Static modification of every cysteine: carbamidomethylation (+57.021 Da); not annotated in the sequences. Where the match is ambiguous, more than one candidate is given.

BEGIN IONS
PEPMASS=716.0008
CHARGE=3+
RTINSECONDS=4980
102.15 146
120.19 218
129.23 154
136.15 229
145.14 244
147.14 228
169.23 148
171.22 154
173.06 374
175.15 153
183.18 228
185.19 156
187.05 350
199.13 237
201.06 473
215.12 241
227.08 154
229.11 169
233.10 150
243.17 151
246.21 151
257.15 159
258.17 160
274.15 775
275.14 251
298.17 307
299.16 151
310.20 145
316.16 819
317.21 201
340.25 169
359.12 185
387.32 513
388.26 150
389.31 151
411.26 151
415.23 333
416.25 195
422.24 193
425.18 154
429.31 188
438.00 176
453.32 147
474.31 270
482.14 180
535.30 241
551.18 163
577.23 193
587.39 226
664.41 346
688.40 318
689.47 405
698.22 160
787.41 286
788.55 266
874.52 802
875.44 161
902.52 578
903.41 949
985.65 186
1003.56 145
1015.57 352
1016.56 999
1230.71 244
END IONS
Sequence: SGEIDMTYNNM(ox)PIELFQK - 0.65; SGEIDM(ox)TYNNMPIELFQK - 0.35
The peaks do not settle the modification site.
Neutral mass: 2144.981 Da
Identified fragments (top candidate): Imm-F 120.19; Imm-Y 136.15; b2 145.14; y1 147.14; a3 246.21; y2-H2O or b3-NH3 257.15; y2-NH3 258.17; b3 274.15; b4 387.32; b4 iso1 388.26; y6²⁺ 389.31; y3 422.24; y7²⁺ 438.00; y4 535.30; y5 664.41; y7 874.52; y7 iso1 875.44; y8-H2O 1003.56

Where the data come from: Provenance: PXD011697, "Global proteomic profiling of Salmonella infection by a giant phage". Taxon: Salmonella phage SPN3US. Conditions of this sample: material: cells; medium: M9CA medium with glucose. The digest was prepared with trypsin. Measured on Orbitrap Fusion Lumos. Fragments were measured at unit resolution, so match them within 0.5 m/z.